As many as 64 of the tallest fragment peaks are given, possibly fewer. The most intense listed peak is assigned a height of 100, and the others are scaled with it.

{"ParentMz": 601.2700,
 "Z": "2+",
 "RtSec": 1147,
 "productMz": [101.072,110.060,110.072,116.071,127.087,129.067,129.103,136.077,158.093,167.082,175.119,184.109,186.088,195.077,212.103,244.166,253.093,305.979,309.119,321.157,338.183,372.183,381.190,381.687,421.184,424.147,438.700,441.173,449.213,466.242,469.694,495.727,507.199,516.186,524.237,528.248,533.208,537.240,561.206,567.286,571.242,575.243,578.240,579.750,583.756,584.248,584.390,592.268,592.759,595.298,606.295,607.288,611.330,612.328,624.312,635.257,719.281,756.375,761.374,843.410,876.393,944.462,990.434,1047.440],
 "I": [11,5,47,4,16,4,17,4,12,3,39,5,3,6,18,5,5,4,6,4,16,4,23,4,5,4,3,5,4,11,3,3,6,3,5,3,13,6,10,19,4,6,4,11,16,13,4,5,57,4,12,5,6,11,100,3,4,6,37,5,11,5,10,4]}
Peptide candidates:
* [+26.0157]-QGNDHGTQYR, 0.45
* another sequence or form, 0.55
Measured neutral mass: 1200.525 Da
Explained peaks: 624.31 = y5, 592.76 = precursor-NH3^2+, 110.07 = immonium H, 175.12 = y1, 761.37 = y6, 381.19 = y6^2+, 567.29 = y4, 212.10 = b2, 338.18 = y2, 127.09 = a1, 606.30 = y5-H2O, 158.09 = y1-NH3, 876.39 = y7, 101.07 = immonium Q, 466.24 = y3, 561.21 = b5-NH3, 990.43 = y8, 309.12 = b3-NH3, 195.08 = b2-NH3, 524.24 = y9^2+, 441.17 = b4, 253.09 = internal DH, 184.11 = a2, 607.29 = y5-NH3, 592.27 = precursor-H2O^2+, 578.24 = b5, 424.15 = b4-NH3, 136.08 = immonium Y, 321.16 = y2-NH3, 372.18 = y6-H2O^2+, 719.28 = b7-NH3, 1047.44 = y9, 449.21 = y3-NH3, 438.70 = y7^2+, 635.26 = b6, 495.73 = y8^2+

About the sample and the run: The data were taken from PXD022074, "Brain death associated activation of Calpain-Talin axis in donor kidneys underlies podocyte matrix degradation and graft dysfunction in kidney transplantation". The sample is from Homo sapiens. Conditions of this sample: run type: fraction series; material: kidney cortex biopsy, pooled; fraction: gel slice 19. Proteins were digested with trypsin. MS/MS acquired on Q Exactive HF.